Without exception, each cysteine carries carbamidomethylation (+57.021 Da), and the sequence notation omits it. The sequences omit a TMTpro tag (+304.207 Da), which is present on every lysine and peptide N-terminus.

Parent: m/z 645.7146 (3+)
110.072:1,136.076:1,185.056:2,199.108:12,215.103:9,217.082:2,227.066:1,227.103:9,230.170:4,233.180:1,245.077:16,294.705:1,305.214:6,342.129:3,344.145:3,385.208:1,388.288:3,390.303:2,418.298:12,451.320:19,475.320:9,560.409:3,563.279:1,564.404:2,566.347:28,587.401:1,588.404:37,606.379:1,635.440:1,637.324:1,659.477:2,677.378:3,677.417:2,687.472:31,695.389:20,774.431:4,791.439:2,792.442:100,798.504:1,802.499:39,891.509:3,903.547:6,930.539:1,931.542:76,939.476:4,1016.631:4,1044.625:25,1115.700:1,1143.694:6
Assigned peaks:
y4: 792.442
b6: 931.542
b5: 802.499
b3: 588.404
b4: 687.472
y2: 566.347
b7: 1044.625
y3: 695.389
y1: 451.320
int(DE): 245.077
int(PE-CO): 199.108
b1: 418.298
b2: 475.320
int(PE): 227.103
int(VD): 215.103
a6: 903.547
b8: 1143.694
intact tag: 305.214
a7: 1016.631
y4-H2O: 774.431
y5: 891.509
a3: 560.409
int(PED): 342.129
int(VDE): 344.145
y3-H2O: 677.378
a1: 390.303
int(DE-CO): 217.082
a4: 659.477
a8: 1115.700
int(GLVD): 385.208
int(DE-H2O): 227.066
Candidate sequences:
1. IGLVDELVPEDK	99%
Modifications: only the fixed ones
Calculated mass: 1934.1221 Da
Share of listed intensity explained: 94%
Backbone bonds with an ion: 11 of 11
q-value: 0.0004
Taxon: Python bivittatus
Precursor neutral mass: 1934.122 Da

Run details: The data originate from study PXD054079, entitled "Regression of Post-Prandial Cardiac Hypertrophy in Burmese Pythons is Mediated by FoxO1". The specimen is from Python bivittatus. The sample: material: heart ventricle tissue; mixed: pooled feeding timepoints (TMT multiplex). Protein cleavage by trypsin. Acquisition instrument: Q Exactive HF-X. Where isotope peaks gave a fragment's charge, it was converted to its singly charged m/z.